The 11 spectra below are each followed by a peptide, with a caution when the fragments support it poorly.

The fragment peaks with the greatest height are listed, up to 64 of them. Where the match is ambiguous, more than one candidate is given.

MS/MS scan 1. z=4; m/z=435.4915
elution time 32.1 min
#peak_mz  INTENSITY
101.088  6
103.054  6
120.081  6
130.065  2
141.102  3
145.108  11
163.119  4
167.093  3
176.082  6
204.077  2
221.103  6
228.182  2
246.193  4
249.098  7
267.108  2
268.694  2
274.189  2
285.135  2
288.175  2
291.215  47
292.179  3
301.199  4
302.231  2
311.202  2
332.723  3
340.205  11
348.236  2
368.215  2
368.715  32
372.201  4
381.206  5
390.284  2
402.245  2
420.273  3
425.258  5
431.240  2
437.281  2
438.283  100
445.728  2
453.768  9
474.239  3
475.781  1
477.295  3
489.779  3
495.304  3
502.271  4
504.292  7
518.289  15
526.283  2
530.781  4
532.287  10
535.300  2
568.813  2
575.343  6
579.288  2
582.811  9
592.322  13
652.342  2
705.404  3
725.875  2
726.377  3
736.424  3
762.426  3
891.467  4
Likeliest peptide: [iTRAQ4plex]-FK[iTRAQ4plex]D[Carbamidomethyl]LGEEHFK[iTRAQ4plex]
Confidence: 0.50
Alternatives: [iTRAQ4plex]-FK[iTRAQ4plex]DLGEE[Carbamidomethyl]HFK[iTRAQ4plex] (0.15)
Peak identities (best match): 291.215 = y1; 438.283 = y2; 575.343 = y3; 288.175 = y3 2+; 445.728 = y6 2+; 502.271 = y7 2+; 292.179 = b1; 736.424 = b3; 368.715 = b3 2+; 425.258 = b4 2+; 453.768 = b5 2+; 518.289 = b6 2+; 582.811 = b7 2+; 274.189 = y1-NH3; 420.273 = y2-H2O; 579.288 = y8-H2O 2+; 431.240 = precursor-NH3 4+; 249.098 = EH-H2O internal; 267.108 = EH internal; 285.135 = HF internal; 120.081 = imm. F; 145.108 = tag ion

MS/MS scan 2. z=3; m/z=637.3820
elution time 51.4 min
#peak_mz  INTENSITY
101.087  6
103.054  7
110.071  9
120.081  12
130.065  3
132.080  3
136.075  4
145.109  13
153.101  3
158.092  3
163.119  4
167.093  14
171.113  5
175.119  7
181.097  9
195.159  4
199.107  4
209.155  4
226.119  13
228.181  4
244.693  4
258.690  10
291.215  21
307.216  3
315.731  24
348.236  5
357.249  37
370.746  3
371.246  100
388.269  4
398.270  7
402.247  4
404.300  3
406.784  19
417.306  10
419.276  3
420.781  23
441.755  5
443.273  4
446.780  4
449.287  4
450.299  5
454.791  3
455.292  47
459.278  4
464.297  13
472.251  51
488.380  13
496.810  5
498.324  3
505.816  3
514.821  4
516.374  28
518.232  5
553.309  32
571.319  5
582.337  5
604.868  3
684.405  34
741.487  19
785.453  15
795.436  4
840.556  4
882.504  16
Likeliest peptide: [iTRAQ4plex]-K[iTRAQ4plex]VPQVSTPTLVE[Dehydrated]VSR
Confidence: 0.55
Alternatives: [iTRAQ4plex]-K[iTRAQ4plex]VPQVSTPTLVEVS[Dehydrated]R (0.30)
Peak identities (best match): 175.119 = y1; 472.251 = y4; 571.319 = y5; 684.405 = y6; 785.453 = y7; 882.504 = y8; 441.755 = y8 2+; 417.306 = b1; 209.155 = b1 2+; 516.374 = b2; 258.690 = b2 2+; 307.216 = b3 2+; 741.487 = b4; 371.246 = b4 2+; 840.556 = b5; 420.781 = b5 2+; 464.297 = b6 2+; 514.821 = b7 2+; 158.092 = y1-NH3; 553.309 = y5-H2O; 455.292 = b6-H2O 2+; 505.816 = b7-H2O 2+; 604.868 = b9-H2O 2+; 488.380 = a2; 171.113 = TP-CO internal; 181.097 = TP-H2O internal; 199.107 = TP internal; 226.119 = PQ internal; 145.109 = tag ion

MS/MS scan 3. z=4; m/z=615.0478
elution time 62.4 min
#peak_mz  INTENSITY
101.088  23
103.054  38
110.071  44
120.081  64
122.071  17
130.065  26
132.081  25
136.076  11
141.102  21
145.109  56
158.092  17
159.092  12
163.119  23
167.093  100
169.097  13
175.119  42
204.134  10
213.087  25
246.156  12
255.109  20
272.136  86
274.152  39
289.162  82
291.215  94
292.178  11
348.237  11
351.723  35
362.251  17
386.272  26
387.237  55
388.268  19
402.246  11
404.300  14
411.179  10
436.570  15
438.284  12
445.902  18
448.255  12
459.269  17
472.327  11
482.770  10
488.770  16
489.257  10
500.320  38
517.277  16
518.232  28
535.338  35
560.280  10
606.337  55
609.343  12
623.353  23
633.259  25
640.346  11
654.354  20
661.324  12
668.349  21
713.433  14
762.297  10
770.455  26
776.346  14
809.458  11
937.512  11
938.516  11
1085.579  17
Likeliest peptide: [iTRAQ4plex]-EIINVGH[Carbamidomethyl]SFHVNFEDNDNR
Confidence: 0.60
Alternatives: [iTRAQ4plex]-EIINVGHSFH[Carbamidomethyl]VNFEDNDNR (0.15)
Peak identities (best match): 175.119 = y1; 289.162 = y2; 518.232 = y4; 633.259 = y5; 762.297 = y6; 274.152 = b1; 387.237 = b2; 500.320 = b3; 713.433 = b5; 770.455 = b6; 482.770 = b7 2+; 668.349 = b10 2+; 445.902 = b10 3+; 158.092 = y1-NH3; 272.136 = y2-NH3; 517.277 = b8-H2O 2+; 246.156 = a1; 472.327 = a3; 110.071 = imm. H; 120.081 = imm. F; 145.109 = tag ion

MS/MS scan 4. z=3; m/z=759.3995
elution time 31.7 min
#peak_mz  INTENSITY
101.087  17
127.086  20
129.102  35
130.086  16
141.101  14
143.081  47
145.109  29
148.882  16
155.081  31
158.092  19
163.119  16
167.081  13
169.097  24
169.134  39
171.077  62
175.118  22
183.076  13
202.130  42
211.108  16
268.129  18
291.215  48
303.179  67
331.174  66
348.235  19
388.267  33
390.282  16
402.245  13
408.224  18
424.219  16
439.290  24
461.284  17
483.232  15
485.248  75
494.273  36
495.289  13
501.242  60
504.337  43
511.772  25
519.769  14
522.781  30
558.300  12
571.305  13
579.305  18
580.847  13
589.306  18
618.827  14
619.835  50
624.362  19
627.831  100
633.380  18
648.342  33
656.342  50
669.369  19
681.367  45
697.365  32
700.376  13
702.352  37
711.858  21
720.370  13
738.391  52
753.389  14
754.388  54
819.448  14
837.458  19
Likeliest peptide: [iTRAQ4plex]-GEPGPVGVQGPP[Oxidation]GPAGEEGK[iTRAQ4plex]R
Confidence: 0.70
Peak identities: 175.118 = y1; 504.337 = y3; 633.380 = y4; 819.448 = y6; 494.273 = y8 2+; 522.781 = y9 2+; 579.305 = y10 2+; 627.831 = y11 2+; 656.342 = y12 2+; 720.370 = y13 2+; 202.130 = b1; 331.174 = b2; 485.248 = b4; 681.367 = b6; 738.391 = b7; 837.458 = b8; 158.092 = y1-NH3; 618.827 = y11-H2O 2+; 711.858 = y13-NH3 2+; 303.179 = a2; 753.389 = precursor-H2O 3+; 127.086 = PG-CO internal; 141.101 = PA-CO internal; 143.081 = P[Oxidation]G-CO internal; 155.081 = PG internal; 169.097 = PA internal; 171.077 = P[Oxidation]G internal; 211.108 = PP[Oxidation] internal; 268.129 = GPP[Oxidation] internal; 408.224 = PGPVG internal; 145.109 = tag ion

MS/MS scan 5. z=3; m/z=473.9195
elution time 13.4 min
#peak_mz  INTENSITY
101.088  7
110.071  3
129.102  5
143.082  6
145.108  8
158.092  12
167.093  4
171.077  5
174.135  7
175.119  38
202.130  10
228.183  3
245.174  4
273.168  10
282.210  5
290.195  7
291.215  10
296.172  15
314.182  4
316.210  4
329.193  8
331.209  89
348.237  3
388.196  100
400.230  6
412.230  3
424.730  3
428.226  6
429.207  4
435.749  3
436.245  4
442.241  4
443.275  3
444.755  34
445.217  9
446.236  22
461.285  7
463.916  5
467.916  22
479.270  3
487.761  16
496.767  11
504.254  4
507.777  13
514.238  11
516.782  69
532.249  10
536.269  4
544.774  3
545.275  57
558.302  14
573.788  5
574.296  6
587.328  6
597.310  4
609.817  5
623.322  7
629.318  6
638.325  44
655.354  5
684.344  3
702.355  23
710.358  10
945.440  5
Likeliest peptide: [iTRAQ4plex]-GADGSP[Oxidation]GK[iTRAQ4plex]DGVR
Confidence: 0.75
Peak identities: 175.119 = y1; 331.209 = y3; 446.236 = y4; 444.755 = y7 2+; 516.782 = y9 2+; 574.296 = y10 2+; 609.817 = y11 2+; 202.130 = b1; 273.168 = b2; 388.196 = b3; 445.217 = b4; 532.249 = b5; 487.761 = b8 2+; 545.275 = b9 2+; 573.788 = b10 2+; 623.322 = b11 2+; 158.092 = y1-NH3; 314.182 = y3-NH3; 428.226 = y4-H2O; 429.207 = y4-NH3; 435.749 = y7-H2O 2+; 436.245 = y7-NH3 2+; 479.270 = y8-H2O 2+; 507.777 = y9-H2O 2+; 514.238 = b5-H2O; 536.269 = b9-H2O 2+; 174.135 = a1; 245.174 = a2; 504.254 = a5; 467.916 = precursor-H2O 3+; 143.082 = P[Oxidation]G-CO internal; 171.077 = P[Oxidation]G internal; 443.275 = P[Oxidation]GK[iTRAQ4plex] internal; 558.302 = P[Oxidation]GK[iTRAQ4plex]D internal; 145.108 = tag ion

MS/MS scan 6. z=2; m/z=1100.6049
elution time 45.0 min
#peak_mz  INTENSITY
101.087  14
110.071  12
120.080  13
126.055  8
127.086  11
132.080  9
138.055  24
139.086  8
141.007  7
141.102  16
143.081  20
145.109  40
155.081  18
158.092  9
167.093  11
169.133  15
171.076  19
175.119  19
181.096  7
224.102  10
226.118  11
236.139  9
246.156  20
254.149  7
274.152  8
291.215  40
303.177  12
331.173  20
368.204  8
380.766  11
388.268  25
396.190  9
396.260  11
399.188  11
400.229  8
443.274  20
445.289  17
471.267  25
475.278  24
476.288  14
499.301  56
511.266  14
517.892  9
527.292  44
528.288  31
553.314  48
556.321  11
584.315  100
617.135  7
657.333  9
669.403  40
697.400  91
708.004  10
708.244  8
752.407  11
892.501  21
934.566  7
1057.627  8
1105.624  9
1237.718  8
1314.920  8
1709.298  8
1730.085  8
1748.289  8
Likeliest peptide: [iTRAQ4plex]-EGPVGLP[Oxidation]GIDGRPGPIGPAGAR
Confidence: 0.70
Peak identities: 175.119 = y1; 246.156 = y2; 303.177 = y3; 471.267 = y5; 528.288 = y6; 892.501 = y10; 1105.624 = y12; 553.314 = y12 2+; 752.407 = y16 2+; 274.152 = b1; 331.173 = b2; 527.292 = b4; 584.315 = b5; 697.400 = b6; 158.092 = y1-NH3; 511.266 = y6-NH3; 400.229 = a3; 499.301 = a4; 556.321 = a5; 669.403 = a6; 127.086 = GP-CO internal; 143.081 = P[Oxidation]G-CO internal; 155.081 = GP internal; 171.076 = P[Oxidation]G internal; 226.118 = GPA internal; 254.149 = GPV internal; 368.204 = GRPG internal; 399.188 = P[Oxidation]GID internal; 145.109 = tag ion

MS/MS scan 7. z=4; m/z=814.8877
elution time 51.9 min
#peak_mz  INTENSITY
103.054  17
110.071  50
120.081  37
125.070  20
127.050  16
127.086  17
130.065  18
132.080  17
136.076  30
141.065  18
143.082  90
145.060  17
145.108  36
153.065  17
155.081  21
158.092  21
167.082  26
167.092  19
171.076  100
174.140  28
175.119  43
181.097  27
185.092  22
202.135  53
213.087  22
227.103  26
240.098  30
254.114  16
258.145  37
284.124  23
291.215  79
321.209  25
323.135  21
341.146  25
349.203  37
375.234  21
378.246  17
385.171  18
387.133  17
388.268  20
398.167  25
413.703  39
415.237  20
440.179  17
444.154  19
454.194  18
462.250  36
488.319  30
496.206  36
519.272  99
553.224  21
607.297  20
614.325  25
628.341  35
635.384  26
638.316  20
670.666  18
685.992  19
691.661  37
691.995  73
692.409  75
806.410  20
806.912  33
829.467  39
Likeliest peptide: [iTRAQ4plex]-GFP[Oxidation]GP[Oxidation]P[Oxidation]GPDGLP[Oxidation]GSM[Oxidation]GP[Oxidation]P[Oxidation]GTPSVDHGFLVTR
Confidence: 0.10
Alternatives: [iTRAQ4plex]-GFP[Oxidation]GPP[Oxidation]GP[Oxidation]DGLP[Oxidation]GSM[Oxidation]GP[Oxidation]P[Oxidation]GTPSVDHGFLVTR (0.10); [iTRAQ4plex]-GFP[Oxidation]GP[Oxidation]P[Oxidation]GP[Oxidation]DGLP[Oxidation]GSMGP[Oxidation]P[Oxidation]GTPSVDHGFLVTR (0.05)
Peak identities (best match): 175.119 = y1; 375.234 = y3; 488.319 = y4; 635.384 = y5; 692.409 = y6; 829.467 = y7; 415.237 = y7 2+; 614.325 = y11 2+; 806.410 = y15 2+; 691.661 = y20 3+; 202.135 = b1; 349.203 = b2; 462.250 = b3; 519.272 = b4; 158.092 = y1-NH3; 321.209 = a2; 284.124 = P[Oxidation]GP[Oxidation] internal; 341.146 = GP[Oxidation]P[Oxidation]G internal; 385.171 = P[Oxidation]P[Oxidation]GT internal; 440.179 = P[Oxidation]GPDG internal; 454.194 = P[Oxidation]GP[Oxidation]P[Oxidation]G internal; 496.206 = P[Oxidation]P[Oxidation]GPD internal; 553.224 = P[Oxidation]P[Oxidation]GPDG internal; 110.071 = imm. H; 120.081 = imm. F; 145.108 = tag ion; 691.995 = y20 3+ M+1; 806.912 = y15 2+ M+1

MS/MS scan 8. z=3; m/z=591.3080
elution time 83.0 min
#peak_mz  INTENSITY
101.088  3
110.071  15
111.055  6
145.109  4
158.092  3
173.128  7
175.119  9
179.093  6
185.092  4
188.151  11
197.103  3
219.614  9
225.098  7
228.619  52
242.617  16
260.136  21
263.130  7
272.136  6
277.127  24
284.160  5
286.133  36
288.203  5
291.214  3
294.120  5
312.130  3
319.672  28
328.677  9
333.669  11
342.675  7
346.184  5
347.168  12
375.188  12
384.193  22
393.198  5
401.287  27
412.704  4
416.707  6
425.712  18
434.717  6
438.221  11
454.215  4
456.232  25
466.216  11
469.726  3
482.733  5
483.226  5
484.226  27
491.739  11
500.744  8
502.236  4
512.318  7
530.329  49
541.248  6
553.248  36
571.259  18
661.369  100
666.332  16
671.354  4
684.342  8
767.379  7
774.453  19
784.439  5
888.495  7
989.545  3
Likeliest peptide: none found

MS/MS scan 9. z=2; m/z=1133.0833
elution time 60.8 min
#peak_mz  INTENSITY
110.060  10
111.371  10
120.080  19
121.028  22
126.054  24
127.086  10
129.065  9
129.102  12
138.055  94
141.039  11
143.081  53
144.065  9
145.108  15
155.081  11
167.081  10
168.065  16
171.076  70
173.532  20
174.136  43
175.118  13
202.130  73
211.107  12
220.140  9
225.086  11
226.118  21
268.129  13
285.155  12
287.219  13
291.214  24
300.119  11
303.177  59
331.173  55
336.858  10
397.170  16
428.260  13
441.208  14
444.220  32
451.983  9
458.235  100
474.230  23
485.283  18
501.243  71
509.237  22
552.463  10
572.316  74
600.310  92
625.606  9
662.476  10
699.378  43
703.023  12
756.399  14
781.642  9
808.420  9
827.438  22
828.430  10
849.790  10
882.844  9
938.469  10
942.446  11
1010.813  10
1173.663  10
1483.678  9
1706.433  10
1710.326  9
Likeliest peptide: [iTRAQ4plex]-GEP[Oxidation]GVVGAVGTAGPSGPSGLPGER
Confidence: 0.40
Peak identities: 175.118 = y1; 458.235 = y4; 202.130 = b1; 331.173 = b2; 444.220 = b3; 501.243 = b4; 600.310 = b5; 699.378 = b6; 756.399 = b7; 827.438 = b8; 441.208 = y4-NH3; 938.469 = y10-H2O; 174.136 = a1; 303.177 = a2; 572.316 = a5; 127.086 = GP-CO internal; 129.065 = GA internal; 143.081 = P[Oxidation]G-CO internal; 155.081 = GP internal; 171.076 = P[Oxidation]G internal; 226.118 = AGP internal; 285.155 = GAVG internal; 300.119 = EP[Oxidation]G internal; 145.108 = tag ion

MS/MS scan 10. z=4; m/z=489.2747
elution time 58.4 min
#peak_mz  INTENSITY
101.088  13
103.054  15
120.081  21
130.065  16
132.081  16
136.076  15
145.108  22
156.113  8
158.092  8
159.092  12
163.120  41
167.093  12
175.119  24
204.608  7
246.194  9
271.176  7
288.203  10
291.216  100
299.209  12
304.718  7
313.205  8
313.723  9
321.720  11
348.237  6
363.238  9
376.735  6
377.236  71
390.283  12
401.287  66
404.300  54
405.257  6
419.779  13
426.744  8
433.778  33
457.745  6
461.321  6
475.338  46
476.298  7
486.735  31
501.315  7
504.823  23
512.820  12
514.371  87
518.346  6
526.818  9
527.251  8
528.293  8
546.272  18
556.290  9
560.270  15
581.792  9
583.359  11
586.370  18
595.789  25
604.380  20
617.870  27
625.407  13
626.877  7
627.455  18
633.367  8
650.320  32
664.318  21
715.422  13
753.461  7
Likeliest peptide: [iTRAQ4plex]-YVGGQEH[Carbamidomethyl]FAHLLILR
Confidence: 0.55
Alternatives: [iTRAQ4plex]-YVGGQE[Carbamidomethyl]HFAHLLILR (0.15)
Peak identities (best match): 175.119 = y1; 288.203 = y2; 401.287 = y3; 514.371 = y4; 627.455 = y5; 486.735 = b7 2+; 560.270 = b8 2+; 595.789 = b9 2+; 664.318 = b10 2+; 158.092 = y1-NH3; 271.176 = y2-NH3; 120.081 = imm. F; 136.076 = imm. Y; 145.108 = tag ion

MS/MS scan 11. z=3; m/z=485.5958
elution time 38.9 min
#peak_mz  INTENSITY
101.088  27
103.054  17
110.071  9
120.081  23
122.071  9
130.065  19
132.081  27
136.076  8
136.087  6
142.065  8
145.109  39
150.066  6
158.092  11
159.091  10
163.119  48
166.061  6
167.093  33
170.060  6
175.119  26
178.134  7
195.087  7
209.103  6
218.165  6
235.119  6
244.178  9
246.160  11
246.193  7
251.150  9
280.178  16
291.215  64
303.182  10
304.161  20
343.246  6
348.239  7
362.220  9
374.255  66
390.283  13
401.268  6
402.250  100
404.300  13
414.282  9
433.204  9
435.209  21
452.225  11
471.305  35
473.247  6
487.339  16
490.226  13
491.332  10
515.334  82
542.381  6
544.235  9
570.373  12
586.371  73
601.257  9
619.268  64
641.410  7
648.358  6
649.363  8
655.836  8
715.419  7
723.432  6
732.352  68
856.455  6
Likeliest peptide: [iTRAQ4plex]-TGVLAHLEE[Carbamidomethyl]ER
Confidence: 0.50
Alternatives: [iTRAQ4plex]-TGVLAHLE[Carbamidomethyl]EER (0.20)
Peak identities (best match): 175.119 = y1; 304.161 = y2; 490.226 = y3; 619.268 = y4; 732.352 = y5; 435.209 = y6 2+; 246.160 = b1; 303.182 = b2; 402.250 = b3; 515.334 = b4; 586.371 = b5; 723.432 = b6; 362.220 = b6 2+; 158.092 = y1-NH3; 601.257 = y4-H2O; 218.165 = a1; 374.255 = a3; 487.339 = a4; 209.103 = AH internal; 251.150 = HL internal; 110.071 = imm. H; 145.109 = tag ion

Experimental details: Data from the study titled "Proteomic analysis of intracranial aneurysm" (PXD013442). The material is from Homo sapiens. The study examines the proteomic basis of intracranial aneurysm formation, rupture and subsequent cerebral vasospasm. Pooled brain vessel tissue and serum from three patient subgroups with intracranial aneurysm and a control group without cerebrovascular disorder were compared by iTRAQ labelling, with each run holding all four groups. Experimental condition: material: brain vessel tissue; groups in itraq mix: control and three intracranial aneurysm subgroups (pooled). Protease: trypsin. Tandem mass spectra were obtained on LTQ Orbitrap by means of HCD fragmentation.